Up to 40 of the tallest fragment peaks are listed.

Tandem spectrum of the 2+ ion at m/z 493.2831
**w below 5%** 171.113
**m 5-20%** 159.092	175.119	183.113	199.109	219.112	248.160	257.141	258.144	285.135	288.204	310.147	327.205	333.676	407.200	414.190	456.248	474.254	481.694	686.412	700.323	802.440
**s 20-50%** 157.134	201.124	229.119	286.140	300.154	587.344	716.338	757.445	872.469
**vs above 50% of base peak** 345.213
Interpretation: IDAVLEPTK, probability 99%
Molecular formula: C44H76N10O15
Calculated monoisotopic mass: 984.5492 Da
From protein: site-specific DNA-methyltransferase (adenine-specific) (PA2735, Q9I0A7)
Residues the ladder does not order: T8-K9
Peak annotations:
internal AV: 171.11
internal PT: 199.11
a2: 201.12
b2: 229.12
y2: 248.16
internal DAV: 286.14
b3: 300.15
y3-18: 327.21
y3: 345.21
y4-18: 456.25
y4: 474.25
y5: 587.34
y6: 686.41
y7: 757.45
y8: 872.47

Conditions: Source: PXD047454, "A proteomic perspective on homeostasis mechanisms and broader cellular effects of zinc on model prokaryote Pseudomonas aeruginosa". The sample was obtained from Pseudomonas aeruginosa PAO1. The sample: material: cells; medium: M9 minimal medium; time: 16 h (mid-log phase). The peptides come from proteins digested with trypsin. Analysis was carried out on Q Exactive.